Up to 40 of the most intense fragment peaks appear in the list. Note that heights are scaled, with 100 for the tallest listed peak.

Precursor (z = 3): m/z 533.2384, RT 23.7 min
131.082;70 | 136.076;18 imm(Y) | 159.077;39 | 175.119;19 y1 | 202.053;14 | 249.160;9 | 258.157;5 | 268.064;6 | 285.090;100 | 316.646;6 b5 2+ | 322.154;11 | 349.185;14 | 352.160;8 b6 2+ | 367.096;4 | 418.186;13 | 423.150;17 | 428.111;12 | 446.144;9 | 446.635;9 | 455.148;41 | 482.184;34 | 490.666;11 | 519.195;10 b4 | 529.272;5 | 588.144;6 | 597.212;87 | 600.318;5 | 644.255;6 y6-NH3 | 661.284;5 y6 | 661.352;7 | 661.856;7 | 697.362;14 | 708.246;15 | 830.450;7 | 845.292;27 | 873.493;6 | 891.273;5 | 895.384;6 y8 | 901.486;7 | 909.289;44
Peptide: HDEHIAAYGEGNER
Chance of being right: 90%
PTMs: none
Mass error: +1.0 ppm
Explained intensity: 11%
Bond coverage: 5 of 13
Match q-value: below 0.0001
Measured neutral mass: 1596.693 Da

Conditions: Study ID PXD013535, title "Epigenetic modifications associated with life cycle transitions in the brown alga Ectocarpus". Organism(s): Ectocarpus siliculosus. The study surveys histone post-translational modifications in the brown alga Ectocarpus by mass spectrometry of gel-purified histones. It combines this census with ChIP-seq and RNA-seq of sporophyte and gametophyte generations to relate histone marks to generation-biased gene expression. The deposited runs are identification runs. Histones acid-extracted from isolated nuclei, TCA-precipitated, separated on 14% SDS-PAGE; bands excised and digested with trypsin/LysC (or chymotrypsin, ArgC, elastase); nanoLC-MS/MS on Q Exactive HF-X or TripleTOF 6600, Mascot search. Recorded for this sample: strain: Ec32; material: histones from isolated nuclei; extract: acid-extracted histones, SDS-PAGE gel band, protease digest. Protease: trypsin. Spectra from Q Exactive HF-X, fragmentation method HCD.